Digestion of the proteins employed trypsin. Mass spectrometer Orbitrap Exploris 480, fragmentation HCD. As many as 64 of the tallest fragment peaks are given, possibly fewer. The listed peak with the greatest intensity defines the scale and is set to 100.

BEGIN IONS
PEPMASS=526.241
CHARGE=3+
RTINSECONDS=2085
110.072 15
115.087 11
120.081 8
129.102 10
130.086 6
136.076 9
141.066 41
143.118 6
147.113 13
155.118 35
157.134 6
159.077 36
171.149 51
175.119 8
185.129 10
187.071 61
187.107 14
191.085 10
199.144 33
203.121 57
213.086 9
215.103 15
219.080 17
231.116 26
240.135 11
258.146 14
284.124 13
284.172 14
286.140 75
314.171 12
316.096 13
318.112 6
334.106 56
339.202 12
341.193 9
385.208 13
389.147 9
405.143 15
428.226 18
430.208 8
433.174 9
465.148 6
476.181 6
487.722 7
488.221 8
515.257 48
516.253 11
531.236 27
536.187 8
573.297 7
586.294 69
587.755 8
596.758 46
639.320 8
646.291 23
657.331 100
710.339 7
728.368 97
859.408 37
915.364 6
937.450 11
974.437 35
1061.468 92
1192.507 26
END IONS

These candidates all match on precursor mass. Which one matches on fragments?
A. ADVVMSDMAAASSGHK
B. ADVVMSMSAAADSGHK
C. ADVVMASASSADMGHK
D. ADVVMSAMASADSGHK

Answer: A
Matched fragment ions of the b and y series: 21 for A, 15 for B, 12 for C and 15 for D.

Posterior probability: 99%
Assigned peaks: {"110.072": "imm. H", "129.102": "y1-H2O", "130.086": "y1-NH3", "147.113": "y1", "159.077": "a2", "171.149": "int VV-CO", "187.071": "b2", "187.107": "int DV-CO", "191.085": "int MS-CO", "199.144": "int VV", "203.121": "int VM-CO", "215.103": "int DV", "219.080": "int MS", "231.116": "int VM", "258.146": "a3", "284.172": "y2", "286.140": "b3", "314.171": "int DVV", "316.096": "int MSD-H2O", "318.112": "int DMA", "334.106": "int MSD", "341.193": "y3", "385.208": "b4", "389.147": "int DMAA", "405.143": "int SDMA", "428.226": "y4", "430.208": "y9^2+", "433.174": "int VMSD", "465.148": "int MSDM", "487.722": "y10^2+", "488.221": "y10^2+ isotope", "515.257": "y5", "516.253": "b5", "531.236": "y11^2+", "586.294": "y6", "587.755": "y12-H2O^2+", "596.758": "y12^2+", "639.320": "y7-H2O", "646.291": "y13^2+", "657.331": "y7", "728.368": "y8", "859.408": "y9", "974.437": "y10", "1061.468": "y11", "1192.507": "y12"}